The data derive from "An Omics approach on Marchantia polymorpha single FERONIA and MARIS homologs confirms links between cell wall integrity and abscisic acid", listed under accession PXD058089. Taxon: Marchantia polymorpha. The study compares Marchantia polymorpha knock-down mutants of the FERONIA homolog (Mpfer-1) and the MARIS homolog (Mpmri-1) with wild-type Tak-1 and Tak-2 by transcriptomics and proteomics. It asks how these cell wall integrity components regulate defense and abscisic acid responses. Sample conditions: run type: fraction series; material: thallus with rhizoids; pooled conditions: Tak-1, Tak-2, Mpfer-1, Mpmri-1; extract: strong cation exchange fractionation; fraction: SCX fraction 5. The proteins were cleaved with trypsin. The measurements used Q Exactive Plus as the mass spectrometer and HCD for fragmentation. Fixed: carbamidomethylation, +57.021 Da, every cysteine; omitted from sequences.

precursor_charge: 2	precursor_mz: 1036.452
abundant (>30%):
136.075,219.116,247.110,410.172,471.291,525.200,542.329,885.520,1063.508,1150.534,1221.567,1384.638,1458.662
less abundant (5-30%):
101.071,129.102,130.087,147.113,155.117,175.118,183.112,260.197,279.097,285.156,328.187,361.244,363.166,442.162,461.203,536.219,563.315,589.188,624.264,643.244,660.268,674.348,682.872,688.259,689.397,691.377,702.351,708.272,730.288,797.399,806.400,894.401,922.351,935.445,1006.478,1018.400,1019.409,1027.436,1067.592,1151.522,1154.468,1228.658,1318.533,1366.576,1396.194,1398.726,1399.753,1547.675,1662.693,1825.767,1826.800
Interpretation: M[Oxidation]VYDYYASGAEDQW[Oxidation]TLK
Reliability: probable
PTMs: oxidation on M1 and oxidation on W14
Bonds covered: 15 of 16
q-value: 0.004
Measured neutral mass: 2070.889 Da
Order taken from the database: M1-V2
Matched peaks:
147.113	y1
260.197	y2
361.244	y3
563.315	y4
691.377	y5
806.400	y6
935.445	y7
1006.478	y8
1063.508	y9
1150.534	y10
1221.567	y11
1384.638	y12
1547.675	y13
1825.767	y15
247.110	b2
410.172	b3
525.200	b4
688.259	b5
922.351	b7
129.102	y1-H2O
130.087	y1-NH3
674.348	y5-NH3
183.112	b2-CH4SO
461.203	b4-CH4SO
624.264	b5-CH4SO
219.116	a2
660.268	a5
1027.436	precursor-H2O 2+
279.097	int YD
442.162	int YDY
101.071	Imm-Q
136.075	Imm-Y